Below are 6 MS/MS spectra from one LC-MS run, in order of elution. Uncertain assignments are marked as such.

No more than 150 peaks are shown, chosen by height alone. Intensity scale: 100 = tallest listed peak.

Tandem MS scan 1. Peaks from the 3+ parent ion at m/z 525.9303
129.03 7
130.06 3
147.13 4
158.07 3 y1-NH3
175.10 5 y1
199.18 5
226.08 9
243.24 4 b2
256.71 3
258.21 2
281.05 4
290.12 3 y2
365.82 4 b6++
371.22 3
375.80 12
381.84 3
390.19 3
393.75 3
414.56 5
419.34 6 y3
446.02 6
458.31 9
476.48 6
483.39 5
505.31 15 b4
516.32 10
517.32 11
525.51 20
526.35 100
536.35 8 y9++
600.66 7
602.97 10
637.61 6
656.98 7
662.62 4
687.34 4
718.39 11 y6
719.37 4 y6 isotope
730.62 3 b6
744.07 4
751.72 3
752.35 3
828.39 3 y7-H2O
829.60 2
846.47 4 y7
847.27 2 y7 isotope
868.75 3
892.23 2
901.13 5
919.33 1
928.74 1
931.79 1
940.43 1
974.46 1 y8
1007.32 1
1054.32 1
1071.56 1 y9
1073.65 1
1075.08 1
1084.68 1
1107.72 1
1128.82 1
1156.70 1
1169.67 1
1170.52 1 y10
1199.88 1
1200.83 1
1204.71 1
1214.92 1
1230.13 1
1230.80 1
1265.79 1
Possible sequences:
  NKYVPQQDALEDR (confidence 0.99)
Elemental formula: C67H106N20O24 | Calculated monoisotopic mass: 1574.7689 Da | Explained intensity: 20% | Cleavages seen: 9 of 12 | Neutral mass: 1574.769 Da | Order not fixed by the main ion series: N1-K2, D8-L10

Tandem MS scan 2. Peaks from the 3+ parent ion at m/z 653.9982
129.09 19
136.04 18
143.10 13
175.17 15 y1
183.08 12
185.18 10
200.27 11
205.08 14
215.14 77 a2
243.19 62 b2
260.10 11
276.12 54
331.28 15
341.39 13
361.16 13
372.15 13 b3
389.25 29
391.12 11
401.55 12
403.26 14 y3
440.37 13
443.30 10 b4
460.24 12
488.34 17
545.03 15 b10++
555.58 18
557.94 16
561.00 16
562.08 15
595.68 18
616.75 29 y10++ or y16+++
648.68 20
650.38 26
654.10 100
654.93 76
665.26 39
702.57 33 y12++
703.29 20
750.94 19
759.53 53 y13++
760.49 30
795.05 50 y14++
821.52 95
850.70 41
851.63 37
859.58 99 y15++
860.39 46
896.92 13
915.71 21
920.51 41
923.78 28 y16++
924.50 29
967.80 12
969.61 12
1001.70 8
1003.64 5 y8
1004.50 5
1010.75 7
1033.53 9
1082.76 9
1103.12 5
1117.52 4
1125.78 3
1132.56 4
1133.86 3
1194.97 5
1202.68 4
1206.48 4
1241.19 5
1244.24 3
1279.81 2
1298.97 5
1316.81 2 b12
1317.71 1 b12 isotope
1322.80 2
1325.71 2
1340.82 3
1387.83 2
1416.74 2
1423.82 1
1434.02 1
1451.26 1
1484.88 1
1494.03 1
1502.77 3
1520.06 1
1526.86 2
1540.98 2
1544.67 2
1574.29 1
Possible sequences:
  LEEANGNTQMVEKIIDR (confidence 0.95)
Elemental formula: C81H138N24O30S | Calculated monoisotopic mass: 1958.9731 Da | Explained intensity: 30% | Cleavages seen: 10 of 16 | Neutral mass: 1958.973 Da | Order not fixed by the main ion series: G6-Q9, V11-E12, K13-I14, I15-D16

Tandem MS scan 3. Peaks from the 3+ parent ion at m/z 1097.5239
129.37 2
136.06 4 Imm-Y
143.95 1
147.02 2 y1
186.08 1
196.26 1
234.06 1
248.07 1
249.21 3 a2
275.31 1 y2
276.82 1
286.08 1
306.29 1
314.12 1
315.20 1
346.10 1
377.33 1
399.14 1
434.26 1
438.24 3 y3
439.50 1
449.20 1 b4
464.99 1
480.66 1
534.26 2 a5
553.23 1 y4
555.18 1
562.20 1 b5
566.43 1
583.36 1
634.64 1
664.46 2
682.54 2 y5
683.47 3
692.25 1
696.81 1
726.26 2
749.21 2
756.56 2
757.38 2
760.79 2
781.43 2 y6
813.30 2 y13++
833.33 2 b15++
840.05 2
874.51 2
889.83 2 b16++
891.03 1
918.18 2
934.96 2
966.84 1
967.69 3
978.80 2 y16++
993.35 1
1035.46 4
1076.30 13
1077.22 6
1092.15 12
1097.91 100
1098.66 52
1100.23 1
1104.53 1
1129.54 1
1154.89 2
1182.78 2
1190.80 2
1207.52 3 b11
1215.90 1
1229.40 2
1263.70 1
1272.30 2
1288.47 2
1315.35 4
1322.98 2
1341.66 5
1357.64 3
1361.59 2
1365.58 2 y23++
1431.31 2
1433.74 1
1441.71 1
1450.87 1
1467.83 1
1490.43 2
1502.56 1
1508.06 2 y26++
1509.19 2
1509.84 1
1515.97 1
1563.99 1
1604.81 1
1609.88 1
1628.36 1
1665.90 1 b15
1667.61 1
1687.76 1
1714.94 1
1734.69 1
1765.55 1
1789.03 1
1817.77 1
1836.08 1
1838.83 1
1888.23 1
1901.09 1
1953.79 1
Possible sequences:
  YLDGLTAERTSQNSELNNM(+15.99)QDLVEDYKK (confidence 0.99)
Elemental formula: C138H220N38O53S | Calculated monoisotopic mass: 3289.5409 Da | Explained intensity: 12% | Cleavages seen: 13 of 27 | Neutral mass: 3289.550 Da | Order not fixed by the main ion series: Y1-L2, D3-G4, T6-S11, N13-E15, N17-L22

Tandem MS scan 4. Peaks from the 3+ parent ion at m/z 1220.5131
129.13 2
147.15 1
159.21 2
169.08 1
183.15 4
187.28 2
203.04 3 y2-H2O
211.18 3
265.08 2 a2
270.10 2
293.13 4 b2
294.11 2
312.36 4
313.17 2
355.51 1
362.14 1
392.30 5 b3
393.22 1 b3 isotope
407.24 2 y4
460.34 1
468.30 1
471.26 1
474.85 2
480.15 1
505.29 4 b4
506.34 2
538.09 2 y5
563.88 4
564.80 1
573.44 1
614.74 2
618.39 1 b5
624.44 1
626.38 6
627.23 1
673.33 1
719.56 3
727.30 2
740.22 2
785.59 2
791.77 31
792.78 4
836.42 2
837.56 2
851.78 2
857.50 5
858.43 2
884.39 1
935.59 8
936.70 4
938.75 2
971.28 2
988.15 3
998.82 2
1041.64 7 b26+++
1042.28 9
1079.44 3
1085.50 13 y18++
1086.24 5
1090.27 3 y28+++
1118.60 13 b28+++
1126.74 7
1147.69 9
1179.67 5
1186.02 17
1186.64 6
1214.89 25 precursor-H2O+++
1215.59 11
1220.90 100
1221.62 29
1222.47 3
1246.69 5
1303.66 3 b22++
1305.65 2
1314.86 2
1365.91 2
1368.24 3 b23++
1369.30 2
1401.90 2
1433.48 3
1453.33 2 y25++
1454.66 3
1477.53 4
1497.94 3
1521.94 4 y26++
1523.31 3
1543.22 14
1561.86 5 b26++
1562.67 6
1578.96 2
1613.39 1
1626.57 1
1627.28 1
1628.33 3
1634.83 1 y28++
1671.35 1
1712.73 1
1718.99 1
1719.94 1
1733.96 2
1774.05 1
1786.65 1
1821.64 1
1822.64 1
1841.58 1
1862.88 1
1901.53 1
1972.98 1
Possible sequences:
  EYVLLHESSDTSELDRKEDEDDEEEEMVSDS (confidence 0.90)
Elemental formula: C148H227N37O69S | Calculated monoisotopic mass: 3658.5112 Da | Explained intensity: 20% | Cleavages seen: 11 of 30 | Neutral mass: 3658.517 Da | Order not fixed by the main ion series: E1-Y2, E7-E13, L14-D22, S29-S31

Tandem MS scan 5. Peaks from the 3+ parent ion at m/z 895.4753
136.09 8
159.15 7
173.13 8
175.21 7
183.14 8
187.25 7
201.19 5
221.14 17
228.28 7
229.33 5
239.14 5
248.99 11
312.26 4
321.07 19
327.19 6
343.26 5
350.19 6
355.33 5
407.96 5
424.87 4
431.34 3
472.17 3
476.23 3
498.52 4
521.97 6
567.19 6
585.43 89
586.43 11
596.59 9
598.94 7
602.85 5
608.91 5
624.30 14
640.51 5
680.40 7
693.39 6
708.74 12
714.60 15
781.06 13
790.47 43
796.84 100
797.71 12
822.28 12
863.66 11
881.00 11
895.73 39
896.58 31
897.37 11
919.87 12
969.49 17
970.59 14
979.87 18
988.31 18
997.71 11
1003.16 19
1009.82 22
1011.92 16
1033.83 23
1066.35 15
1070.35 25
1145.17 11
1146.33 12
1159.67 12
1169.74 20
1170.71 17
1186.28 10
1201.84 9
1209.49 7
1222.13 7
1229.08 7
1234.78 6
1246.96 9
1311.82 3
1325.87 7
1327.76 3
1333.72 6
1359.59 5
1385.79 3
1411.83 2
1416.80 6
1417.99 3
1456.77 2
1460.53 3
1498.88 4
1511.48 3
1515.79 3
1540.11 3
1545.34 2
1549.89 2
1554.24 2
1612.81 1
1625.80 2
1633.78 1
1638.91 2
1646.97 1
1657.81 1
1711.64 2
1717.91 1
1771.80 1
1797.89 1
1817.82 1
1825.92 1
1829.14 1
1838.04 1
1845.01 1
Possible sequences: no confident match
Neutral mass: 2683.404 Da

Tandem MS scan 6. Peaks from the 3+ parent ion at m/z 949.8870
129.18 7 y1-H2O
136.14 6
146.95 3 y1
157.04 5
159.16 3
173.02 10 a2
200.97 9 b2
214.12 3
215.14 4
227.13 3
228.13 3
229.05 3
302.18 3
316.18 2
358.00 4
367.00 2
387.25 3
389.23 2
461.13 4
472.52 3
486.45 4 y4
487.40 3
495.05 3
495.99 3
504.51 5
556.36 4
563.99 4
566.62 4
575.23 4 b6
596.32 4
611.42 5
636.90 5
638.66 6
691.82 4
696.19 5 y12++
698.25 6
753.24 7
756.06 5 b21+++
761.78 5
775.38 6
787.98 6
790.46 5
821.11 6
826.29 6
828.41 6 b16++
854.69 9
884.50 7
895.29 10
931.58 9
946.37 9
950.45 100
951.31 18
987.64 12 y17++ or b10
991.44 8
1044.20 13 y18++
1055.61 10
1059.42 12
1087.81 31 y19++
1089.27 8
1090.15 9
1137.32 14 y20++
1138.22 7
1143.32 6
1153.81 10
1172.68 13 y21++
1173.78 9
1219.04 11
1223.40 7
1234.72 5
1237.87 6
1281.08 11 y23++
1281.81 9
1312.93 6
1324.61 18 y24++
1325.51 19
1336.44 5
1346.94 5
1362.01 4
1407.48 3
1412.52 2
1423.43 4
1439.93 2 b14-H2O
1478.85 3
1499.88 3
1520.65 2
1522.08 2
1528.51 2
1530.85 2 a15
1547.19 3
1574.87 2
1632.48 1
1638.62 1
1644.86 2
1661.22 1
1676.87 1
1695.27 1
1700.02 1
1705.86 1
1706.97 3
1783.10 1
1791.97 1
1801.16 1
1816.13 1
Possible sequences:
  TVSSEAVSLLEEVITPRKDLPPLLLK (confidence 0.90)
Elemental formula: C129H223N31O40 | Calculated monoisotopic mass: 2846.6369 Da | Explained intensity: 25% | Cleavages seen: 11 of 25 | Neutral mass: 2846.639 Da | Order not fixed by the main ion series: T1-V2, S4-E5, L9-I14, T15-P16, R17-P21

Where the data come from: Species sampled: Mus musculus. The study maps proteins that bind the glutamate receptor delta-1 (GluD1) at developing synapses, to explain how it organises inhibitory synapses. GluD1 was immunoprecipitated from synaptic membrane fractions of postnatal day 15 mouse brains in three independent replicates, each compared with a control pull-down using total rabbit IgG. Recorded for this sample: strain: Swiss; material: brain synaptic membrane fraction; time: postnatal day 15; extract: immunoprecipitation, on-bead tryptic digest. Enzymatic digestion was performed using trypsin. Setup: Orbitrap Fusion Lumos, HCD. The fragment scans are low resolution (about ±0.5 m/z).